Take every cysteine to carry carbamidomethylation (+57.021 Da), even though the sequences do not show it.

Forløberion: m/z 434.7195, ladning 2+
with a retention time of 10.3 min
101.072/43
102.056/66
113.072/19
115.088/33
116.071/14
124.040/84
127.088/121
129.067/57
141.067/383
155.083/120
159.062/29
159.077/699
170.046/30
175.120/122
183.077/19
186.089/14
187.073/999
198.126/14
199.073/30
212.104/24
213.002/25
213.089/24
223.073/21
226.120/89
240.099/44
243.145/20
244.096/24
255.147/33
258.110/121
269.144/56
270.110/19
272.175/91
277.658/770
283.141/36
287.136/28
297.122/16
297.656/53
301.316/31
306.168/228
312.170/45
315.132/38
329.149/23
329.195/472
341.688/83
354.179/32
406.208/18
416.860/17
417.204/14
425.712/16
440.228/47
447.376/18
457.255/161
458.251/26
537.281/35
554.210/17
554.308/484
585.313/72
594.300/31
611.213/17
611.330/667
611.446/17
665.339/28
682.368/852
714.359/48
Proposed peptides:
- GEAGPQGPR, confident
Modifications: none; Matched intensity: 86%; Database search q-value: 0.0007; Protein's organism: Homo sapiens; Order not fixed by the main ion series: none
Peaks accounted for:
  187.073 b2
  682.368 y7
  277.658 y5 2+
  159.077 a2
  611.330 y6
  554.308 y5
  329.195 y3
  306.168 y6 2+
  457.255 y4
  175.120 y1
  258.110 b3
  127.088 internal GP-CO
  155.083 internal GP
  272.175 y2
  226.120 internal PQ
  341.688 y7 2+
  102.056 imm E
  129.067 internal AG
  269.144 y5-NH3 2+
  297.656 y6-NH3 2+
  440.228 y4-NH3
  312.170 y3-NH3
  240.099 b3-H2O
  101.072 imm Q
  315.132 b4
  283.141 internal GPQ
  537.281 y5-NH3
  255.147 y2-NH3
  354.179 internal AGPQ
  594.300 y6-NH3
  665.339 y7-NH3
  287.136 a4
  406.208 y8 2+
  425.712 prec-H2O 2+
  297.122 b4-H2O
  198.126 internal PQ-CO
  186.089 internal QG

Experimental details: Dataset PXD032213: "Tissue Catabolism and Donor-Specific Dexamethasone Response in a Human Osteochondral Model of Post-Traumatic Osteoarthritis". Derived from Homo sapiens. Recorded for this sample: material: explant culture medium; clinical group: normal (Collins grade 0-1); treatment: mechanical injury + TNF-alpha/IL-6/sIL-6R; dose: 60% strain impact; 25 ng/mL TNF-alpha + 50 ng/mL IL-6 + 250 ng/mL sIL-6R; time: pooled medium days 3-21; medium: low-glucose phenol red-free DMEM. Proteins were subjected to digestion with trypsin. Acquisition details: instrument Q Exactive HF-X, fragmentation HCD.